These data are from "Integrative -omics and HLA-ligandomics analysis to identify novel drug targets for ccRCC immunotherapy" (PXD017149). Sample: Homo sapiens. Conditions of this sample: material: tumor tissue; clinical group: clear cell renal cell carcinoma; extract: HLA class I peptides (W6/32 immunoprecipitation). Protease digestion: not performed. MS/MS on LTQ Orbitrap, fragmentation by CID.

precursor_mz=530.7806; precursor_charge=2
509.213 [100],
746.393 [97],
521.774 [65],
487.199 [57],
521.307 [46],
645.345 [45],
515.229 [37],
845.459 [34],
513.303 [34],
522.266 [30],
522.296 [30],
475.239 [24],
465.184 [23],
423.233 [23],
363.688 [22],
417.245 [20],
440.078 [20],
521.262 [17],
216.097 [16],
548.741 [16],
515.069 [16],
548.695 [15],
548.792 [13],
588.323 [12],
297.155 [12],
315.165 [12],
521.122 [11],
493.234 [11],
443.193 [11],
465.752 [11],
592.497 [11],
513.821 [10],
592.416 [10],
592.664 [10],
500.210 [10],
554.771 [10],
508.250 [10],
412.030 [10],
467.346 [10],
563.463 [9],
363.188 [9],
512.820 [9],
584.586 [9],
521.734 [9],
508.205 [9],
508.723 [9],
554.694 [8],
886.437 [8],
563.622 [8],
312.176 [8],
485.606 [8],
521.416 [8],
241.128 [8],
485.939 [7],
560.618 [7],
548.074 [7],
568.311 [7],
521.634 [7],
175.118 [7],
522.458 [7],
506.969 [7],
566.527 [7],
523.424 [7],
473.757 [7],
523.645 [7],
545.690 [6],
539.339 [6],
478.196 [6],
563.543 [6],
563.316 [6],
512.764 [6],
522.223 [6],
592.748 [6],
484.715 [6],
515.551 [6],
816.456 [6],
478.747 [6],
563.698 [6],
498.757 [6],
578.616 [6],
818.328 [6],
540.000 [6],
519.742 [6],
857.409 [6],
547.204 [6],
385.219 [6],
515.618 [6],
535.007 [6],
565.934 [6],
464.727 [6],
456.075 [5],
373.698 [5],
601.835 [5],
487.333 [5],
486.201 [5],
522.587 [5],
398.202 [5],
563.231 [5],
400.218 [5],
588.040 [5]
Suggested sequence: NTVTGLYHR
Posterior probability: 0.99
Could also be: none in contention
Mods: none; Mass error: +0.5 ppm; Bonds covered: 8 of 8; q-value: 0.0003; Neutral mass: 1059.547 Da
Interpreted peaks: y1 = 175.118; y2 = 312.176; y3 = 475.239; y4 = 588.323; y5 = 645.345; y6 = 746.393; y6++ = 373.698; y7 = 845.459; y7++ = 423.233; y8++ = 473.757; b2 = 216.097; b3 = 315.165; b8 = 886.437; b3-H2O = 297.155; b4-H2O = 398.202; b6-H2O = 568.311; precursor-H2O++ = 521.774; precursor-NH3++ = 522.266